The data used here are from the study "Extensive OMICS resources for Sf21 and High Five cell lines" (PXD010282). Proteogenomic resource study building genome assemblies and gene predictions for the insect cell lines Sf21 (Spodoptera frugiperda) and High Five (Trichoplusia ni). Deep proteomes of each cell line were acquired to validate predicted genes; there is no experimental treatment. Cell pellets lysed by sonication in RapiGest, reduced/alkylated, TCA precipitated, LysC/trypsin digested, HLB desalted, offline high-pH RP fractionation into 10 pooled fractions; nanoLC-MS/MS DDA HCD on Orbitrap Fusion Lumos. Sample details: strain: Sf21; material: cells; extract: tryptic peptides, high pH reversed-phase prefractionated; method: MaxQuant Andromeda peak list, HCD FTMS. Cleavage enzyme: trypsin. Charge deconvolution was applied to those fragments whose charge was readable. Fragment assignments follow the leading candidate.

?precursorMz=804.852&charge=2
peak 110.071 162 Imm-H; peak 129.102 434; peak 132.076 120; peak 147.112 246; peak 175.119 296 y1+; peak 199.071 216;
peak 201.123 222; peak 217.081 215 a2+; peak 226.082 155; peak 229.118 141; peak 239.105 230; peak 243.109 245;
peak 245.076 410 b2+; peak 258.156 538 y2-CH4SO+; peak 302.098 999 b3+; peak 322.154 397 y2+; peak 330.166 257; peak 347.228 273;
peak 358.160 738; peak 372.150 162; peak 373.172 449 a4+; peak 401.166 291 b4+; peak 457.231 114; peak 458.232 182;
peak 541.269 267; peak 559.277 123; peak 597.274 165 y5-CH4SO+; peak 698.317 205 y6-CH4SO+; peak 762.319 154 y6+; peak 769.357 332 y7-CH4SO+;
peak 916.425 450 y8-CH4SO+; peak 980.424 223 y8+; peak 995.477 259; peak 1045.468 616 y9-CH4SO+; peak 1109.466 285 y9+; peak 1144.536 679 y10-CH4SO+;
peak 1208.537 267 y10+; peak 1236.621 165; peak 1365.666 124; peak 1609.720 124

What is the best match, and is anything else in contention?
- N[+0.9840]EGVVEFATHSDM[+15.9949]R 98%

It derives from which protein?
Serine/arginine-rich splicing factor 5 isoform X1 (LOC126911682, A0A9R0F0S9, Spodoptera frugiperda), residues 152 to 165; number of other genes with the same peptide: 2.

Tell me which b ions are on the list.
b2, b3 and b4.